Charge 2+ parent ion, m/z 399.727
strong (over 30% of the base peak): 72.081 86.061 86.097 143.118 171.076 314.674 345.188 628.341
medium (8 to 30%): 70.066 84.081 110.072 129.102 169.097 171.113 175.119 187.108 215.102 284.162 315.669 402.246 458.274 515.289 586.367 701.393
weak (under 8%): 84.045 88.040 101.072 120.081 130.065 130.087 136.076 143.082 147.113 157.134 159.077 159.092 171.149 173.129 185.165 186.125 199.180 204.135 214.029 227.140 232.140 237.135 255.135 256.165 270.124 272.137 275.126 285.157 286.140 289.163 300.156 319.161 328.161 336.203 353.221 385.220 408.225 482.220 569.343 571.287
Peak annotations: immonium P 70.066, immonium L/I 86.097, internal P[Oxidation]G-CO 143.082, a2 143.118, internal P[Oxidation]G 171.076, b2 171.113, y1 175.119, internal LP[Oxidation] 227.140, y2 232.140, a3 256.165, b3 284.162, y6++ 314.674, y3-NH3 328.161, y3 345.188, y4 458.274, y5 515.289, y6 628.341
Call: GLP[Oxidation]GIP[Oxidation]GR (outside chance, 35%); alternatively GIP[Oxidation]GLP[Oxidation]GR (outside chance, 35%); alternatively GLP[Oxidation]GLP[Oxidation]GR (outside chance, 20%)
Measured neutral mass: 797.439 Da

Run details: Sample source (organism): Homo sapiens. Experimental condition: material: dermis (de-epithelialized skin); extract: 0.5 M sodium chloride (loosely bound ECM fraction). The proteins were cleaved with trypsin. Acquired on Q Exactive.